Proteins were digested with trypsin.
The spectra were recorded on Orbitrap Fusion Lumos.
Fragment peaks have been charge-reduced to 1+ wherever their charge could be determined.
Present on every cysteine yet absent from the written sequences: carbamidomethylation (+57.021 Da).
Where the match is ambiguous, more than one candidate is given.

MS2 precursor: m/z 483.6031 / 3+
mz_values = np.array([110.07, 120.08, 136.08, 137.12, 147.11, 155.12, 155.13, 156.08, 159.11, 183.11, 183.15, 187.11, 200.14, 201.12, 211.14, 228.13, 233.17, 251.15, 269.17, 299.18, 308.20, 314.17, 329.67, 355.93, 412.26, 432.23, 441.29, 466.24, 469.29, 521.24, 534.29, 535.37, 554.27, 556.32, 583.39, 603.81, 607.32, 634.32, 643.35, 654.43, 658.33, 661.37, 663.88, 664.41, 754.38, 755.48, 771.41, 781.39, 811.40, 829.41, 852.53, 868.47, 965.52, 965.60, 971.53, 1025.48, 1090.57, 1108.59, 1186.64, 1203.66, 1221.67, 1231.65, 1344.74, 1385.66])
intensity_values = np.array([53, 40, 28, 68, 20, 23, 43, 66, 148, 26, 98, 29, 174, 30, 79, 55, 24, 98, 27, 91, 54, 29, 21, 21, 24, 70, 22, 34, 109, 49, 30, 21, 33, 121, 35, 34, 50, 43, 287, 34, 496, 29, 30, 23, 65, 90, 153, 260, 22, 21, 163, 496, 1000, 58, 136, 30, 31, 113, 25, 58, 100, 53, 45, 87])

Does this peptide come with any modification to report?
Yes, it bears a heavy SILAC label on K14.

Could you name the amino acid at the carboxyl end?
Lysine, written K.

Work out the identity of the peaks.
- 110.07: H immonium
- 137.12: y1-H2O
- 155.13: y1
- 200.14: a2
- 228.13: b2
- 299.18: y3
- 412.26: y4
- 466.24: int HSLQ
- 469.29: y5
- 556.32: y6
- 643.35: y7
- 754.38: y8-NH3
- 771.41: y8
- 971.53: y10
- 1090.57: y11-H2O
- 1108.59: y11
- 1203.66: y12-H2O
- 1221.67: y12

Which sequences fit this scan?
* NLLHSLQSSGIGSK[Label:13C(6)15N(2)]	0.99

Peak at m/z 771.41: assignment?
Assignment for m/z 771.41: y8, i.e. the last 8 residues (QSSGIGSK), charge 1+.

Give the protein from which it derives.
Stalled ribosome sensor GCN1 (GCN1, Q92616), residues 88 to 101.